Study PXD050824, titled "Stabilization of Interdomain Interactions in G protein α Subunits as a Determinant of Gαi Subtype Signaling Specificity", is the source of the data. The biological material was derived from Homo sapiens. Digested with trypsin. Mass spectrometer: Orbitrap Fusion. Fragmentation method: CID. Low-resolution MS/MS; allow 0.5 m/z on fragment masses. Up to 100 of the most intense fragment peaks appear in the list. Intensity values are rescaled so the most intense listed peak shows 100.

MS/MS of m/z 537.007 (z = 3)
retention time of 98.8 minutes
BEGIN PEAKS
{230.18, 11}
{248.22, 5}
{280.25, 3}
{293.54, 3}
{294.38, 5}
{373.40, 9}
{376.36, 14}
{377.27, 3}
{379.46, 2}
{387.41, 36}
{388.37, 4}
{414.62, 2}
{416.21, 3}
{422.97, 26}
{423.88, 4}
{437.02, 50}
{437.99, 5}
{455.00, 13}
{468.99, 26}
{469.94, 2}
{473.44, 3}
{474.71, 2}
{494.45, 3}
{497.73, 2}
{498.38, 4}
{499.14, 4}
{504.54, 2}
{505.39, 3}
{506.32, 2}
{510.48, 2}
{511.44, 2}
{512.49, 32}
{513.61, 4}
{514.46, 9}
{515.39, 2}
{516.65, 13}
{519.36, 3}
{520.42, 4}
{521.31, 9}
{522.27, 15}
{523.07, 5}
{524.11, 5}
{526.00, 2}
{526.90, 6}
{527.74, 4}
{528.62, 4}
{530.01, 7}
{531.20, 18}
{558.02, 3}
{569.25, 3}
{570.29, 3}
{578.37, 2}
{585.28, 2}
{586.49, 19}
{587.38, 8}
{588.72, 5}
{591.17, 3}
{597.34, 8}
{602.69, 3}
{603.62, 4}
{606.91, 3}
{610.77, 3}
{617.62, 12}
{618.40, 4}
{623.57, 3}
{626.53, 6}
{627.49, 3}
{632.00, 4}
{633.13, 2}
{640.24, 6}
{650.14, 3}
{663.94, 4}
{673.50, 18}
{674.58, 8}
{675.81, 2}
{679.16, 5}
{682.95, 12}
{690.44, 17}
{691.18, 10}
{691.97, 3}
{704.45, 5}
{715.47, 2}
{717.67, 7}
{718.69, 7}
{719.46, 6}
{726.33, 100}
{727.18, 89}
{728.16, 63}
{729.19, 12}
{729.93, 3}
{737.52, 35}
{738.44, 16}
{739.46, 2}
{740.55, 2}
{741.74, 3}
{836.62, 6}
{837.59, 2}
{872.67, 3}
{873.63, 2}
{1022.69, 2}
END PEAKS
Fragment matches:
y1 +K[TMT6plex]: 376.36
y3 +PI: 586.49
y4 +S: 673.50
y5 +Y: 836.62
y6 +W: 1022.69
b2++ +[TMT6plex]-K[TMT6plex]W: 387.41
b3++ +Y: 468.99
b6++ +SPI: 617.62
prec-H2O+++: 531.20
y1 isotope: 377.27
y4 isotope: 674.58
y5 isotope: 837.59
Peptide call: [TMT6plex]-K[TMT6plex]WYSPIK[TMT6plex], favoured, 70%
Observed mass: 1607.999 Da